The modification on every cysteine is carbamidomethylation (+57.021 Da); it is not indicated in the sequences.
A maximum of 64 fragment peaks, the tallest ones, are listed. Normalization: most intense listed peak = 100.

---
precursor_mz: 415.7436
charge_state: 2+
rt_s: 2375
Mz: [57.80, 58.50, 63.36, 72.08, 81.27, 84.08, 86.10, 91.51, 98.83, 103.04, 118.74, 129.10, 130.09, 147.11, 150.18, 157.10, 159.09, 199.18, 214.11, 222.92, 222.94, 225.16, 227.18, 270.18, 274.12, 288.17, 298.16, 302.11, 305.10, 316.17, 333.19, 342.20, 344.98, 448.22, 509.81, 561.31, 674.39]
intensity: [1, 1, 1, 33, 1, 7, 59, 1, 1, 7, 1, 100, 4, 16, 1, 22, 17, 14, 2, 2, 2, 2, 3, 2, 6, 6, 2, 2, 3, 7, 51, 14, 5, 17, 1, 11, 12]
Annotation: {"immonium V": 72.08, "immonium K-NH3": 84.08, "immonium L/I": 86.10, "a2": 129.10, "y1-NH3": 130.09, "y1": 147.11, "b2": 157.10, "immonium W": 159.09, "internal LI-CO": 199.18, "internal LI": 227.18, "b3": 270.18, "internal DW-CO": 274.12, "internal DW": 302.11, "y2-NH3": 316.17, "y2": 333.19, "internal LID": 342.20, "y3": 448.22, "y4": 561.31, "y5": 674.39}
Proposed peptide: GVLIDWK (almost certain, 99%)
Precursor error: +3.4 ppm
Explained intensity: 90%
Cleavages seen: 5 of 6
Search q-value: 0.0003
Source protein: Cyclase (SMACR_03917, A0A8S9A343)
Protein's organism: Sordaria macrospora
Neutral mass: 829.473 Da

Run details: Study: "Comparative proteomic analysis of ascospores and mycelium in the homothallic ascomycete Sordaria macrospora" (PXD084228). Material from Sordaria macrospora was analysed. Sample conditions: genotype: wild type; medium: SWG medium. The protease used was trypsin. Tandem mass spectra were obtained on Q Exactive HF by means of HCD fragmentation.